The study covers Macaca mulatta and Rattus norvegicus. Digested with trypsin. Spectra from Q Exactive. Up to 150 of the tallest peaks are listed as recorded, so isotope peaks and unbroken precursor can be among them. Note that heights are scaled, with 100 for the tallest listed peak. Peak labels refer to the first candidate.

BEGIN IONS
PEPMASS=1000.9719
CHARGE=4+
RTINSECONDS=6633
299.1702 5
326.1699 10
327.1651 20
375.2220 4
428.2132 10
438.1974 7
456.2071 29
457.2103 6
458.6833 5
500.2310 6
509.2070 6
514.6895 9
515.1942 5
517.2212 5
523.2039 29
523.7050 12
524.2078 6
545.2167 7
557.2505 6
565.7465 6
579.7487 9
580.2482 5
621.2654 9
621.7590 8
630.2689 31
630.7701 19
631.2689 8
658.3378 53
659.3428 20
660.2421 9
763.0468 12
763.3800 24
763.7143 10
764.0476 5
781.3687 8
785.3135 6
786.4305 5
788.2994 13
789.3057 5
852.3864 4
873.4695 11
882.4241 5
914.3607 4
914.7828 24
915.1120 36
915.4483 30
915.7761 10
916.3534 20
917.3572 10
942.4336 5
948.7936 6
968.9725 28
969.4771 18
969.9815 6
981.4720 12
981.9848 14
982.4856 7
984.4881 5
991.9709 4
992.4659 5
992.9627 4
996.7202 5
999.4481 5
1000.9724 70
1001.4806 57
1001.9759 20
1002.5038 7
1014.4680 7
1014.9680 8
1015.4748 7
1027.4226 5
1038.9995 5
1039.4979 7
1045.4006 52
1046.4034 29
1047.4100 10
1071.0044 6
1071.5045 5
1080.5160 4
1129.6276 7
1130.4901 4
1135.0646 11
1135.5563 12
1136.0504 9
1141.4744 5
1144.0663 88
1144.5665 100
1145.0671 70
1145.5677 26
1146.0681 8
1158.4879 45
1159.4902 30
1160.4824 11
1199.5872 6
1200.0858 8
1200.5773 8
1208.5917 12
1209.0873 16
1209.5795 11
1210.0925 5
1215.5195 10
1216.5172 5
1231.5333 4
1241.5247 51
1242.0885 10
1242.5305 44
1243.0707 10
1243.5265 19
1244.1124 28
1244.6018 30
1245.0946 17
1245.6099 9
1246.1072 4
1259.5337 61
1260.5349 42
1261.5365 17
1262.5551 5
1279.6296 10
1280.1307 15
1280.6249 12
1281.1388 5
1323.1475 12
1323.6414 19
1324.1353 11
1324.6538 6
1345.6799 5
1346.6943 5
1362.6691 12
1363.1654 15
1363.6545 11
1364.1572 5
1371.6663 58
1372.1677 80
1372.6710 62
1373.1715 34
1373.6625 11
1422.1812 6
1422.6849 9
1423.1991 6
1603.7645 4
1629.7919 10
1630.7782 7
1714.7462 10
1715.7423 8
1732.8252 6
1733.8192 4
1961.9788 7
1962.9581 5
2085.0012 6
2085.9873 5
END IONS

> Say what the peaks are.
1144.5665 [y20++ iso1], 1144.0663 [y20++], 1372.1677 [y25++ iso1], 1145.0671 [y20++ iso2], 1000.9724 [precursor++++], 1372.6710 [y25++ iso2], 1259.5337 [b10], 1371.6663 [y25++], 658.3378 [y6], 1045.4006 [b8], 1241.5247 [b10-H2O], 1158.4879 [b9], 1242.5305 [b10-H2O iso1], 1260.5349 [b10 iso1], 915.1120 [y25+++ iso1], 1373.1715 [y25++ iso3], 630.2689 [b10++], 1159.4902 [b9 iso1], 915.4483 [y25+++ iso2], 456.2071 [internal PSAAE], 523.2039 [b8++], 1046.4034 [b8 iso1], 1244.1124 [y22++], 1145.5677 [y20++ iso3], 763.3800 [y20+++ iso1], 914.7828 [y25+++], 916.3534 [b7], 659.3428 [y6 iso1], 327.1651 [internal PSAA], 1323.6414 [y24++ iso1], 630.7701 [b10++ iso1], 1243.5265 [b10-H2O iso2], 1261.5365 [b10 iso2], 1209.0873 [y21++ iso1], 1280.1307 [y23++ iso1], 1363.1654 [y25-H2O++ iso1], 788.2994 [b6], 1208.5917 [y21++], 763.0468 [y20+++], 1280.6249 [y23++ iso2], 1135.5563 [y20-H2O++ iso1], 1323.1475 [y24++], 523.7050 [b8++ iso1], 1362.6691 [y25-H2O++], 981.4720 [y17++], 1324.1353 [y24++ iso2], 873.4695 [y8], 1209.5795 [y21++ iso2], 1135.0646 [y20-H2O++], 1047.4100 [b8 iso2], 326.1699 [internal PLD], 1714.7462 [b15], 917.3572 [b7 iso1], 915.7761 [y25+++ iso3], 1279.6296 [y23++], 763.7143 [y20+++ iso2], 660.2421 [b5], 1136.0504 [y20-H2O++ iso2], 621.2654 [b10-H2O++], 579.7487 [b9++], 514.6895 [b8-NH3++], 1422.6849 [y26++ iso1], 621.7590 [b10-NH3++], 1200.0858 [y21-H2O++ iso1], 1715.7423 [b15 iso1], 631.2689 [b10++ iso2], 1200.5773 [y21-H2O++ iso2], 1961.9788 [y17], 545.2167 [b4], 1039.4979 [y18++ iso1], 1129.6276 [y10], 1422.1812 [y26++], 509.2070 [internal HDQQ], 1199.5872 [y21-H2O++], 1732.8252 [y15], 457.2103 [internal PSAAE iso1], 524.2078 [b8++ iso2], 882.4241 [y24+++], 789.3057 [b6 iso1], 580.2482 [b9++ iso1], 984.4881 [y9-NH3], 1038.9995 [y18++], 764.0476 [y20+++ iso3], 458.6833 [b7++], 515.1942 [b8-NH3++ iso1], 1345.6799 [y12], 517.2212 [a4], 1141.4744 [b9-NH3], 786.4305 [y7], 1346.6943 [y12 iso1], 996.7202 [precursor-NH3++++], 1130.4901 [a9], 375.2220 [y3], 1603.7645 [y14], 1733.8192 [y15 iso1], 1231.5333 [a10]

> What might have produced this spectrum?
MEFHDQQELTPSAAEPLDTKEEESEKQSKPGEDLK (near certain)